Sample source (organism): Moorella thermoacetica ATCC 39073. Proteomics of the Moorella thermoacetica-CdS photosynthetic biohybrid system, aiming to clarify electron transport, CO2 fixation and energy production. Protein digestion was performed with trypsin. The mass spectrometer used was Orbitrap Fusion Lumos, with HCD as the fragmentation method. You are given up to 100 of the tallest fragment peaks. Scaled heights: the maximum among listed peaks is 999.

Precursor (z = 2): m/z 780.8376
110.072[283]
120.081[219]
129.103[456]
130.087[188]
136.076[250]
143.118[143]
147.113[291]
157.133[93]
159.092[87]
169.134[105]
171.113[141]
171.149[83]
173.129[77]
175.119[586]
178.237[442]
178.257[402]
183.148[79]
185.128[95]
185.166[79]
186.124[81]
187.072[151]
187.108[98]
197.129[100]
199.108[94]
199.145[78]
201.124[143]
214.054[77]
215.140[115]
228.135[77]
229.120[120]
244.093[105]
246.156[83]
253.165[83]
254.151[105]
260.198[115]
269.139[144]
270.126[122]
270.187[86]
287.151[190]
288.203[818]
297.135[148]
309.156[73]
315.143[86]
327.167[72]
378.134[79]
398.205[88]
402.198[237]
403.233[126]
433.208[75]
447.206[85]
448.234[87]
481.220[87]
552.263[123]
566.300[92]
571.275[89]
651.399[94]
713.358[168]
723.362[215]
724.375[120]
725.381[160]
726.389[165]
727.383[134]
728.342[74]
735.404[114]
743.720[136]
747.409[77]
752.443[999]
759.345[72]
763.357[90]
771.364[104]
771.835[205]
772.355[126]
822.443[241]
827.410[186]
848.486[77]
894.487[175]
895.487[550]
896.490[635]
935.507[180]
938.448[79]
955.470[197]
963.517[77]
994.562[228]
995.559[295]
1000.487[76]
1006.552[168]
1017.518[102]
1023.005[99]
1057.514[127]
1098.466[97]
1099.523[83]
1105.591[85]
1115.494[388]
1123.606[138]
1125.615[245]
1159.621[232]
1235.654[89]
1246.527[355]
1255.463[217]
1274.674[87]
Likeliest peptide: QWMC(cam)QNFYDIR
ID confidence: confident
Molecular formula: C69H97N19O19S2
Theoretical neutral mass: 1559.6650 Da
Mass error: -2.8 ppm
Matched intensity: 26%
Bond coverage: 9 of 10
Neutral mass: 1559.661 Da
Residues whose order the peaks leave open: Q1-W2
Fragment ions: 120.081 (F immonium) | 136.076 (Y immonium) | 159.092 (W immonium) | 175.119 (y1+) | 287.151 (a2+) | 288.203 (y2+) | 297.135 (b2-H2O+) | 315.143 (b2+) | 403.233 (y3+) | 566.300 (y4+) | 713.358 (y5+) | 771.835 (parent-H2O++) | 827.410 (y6+) | 938.448 (y7-NH3+) | 955.470 (y7+) | 1098.466 (y8-NH3+) | 1115.494 (y8+) | 1246.527 (y9+) | 1255.463 (b9-H2O+)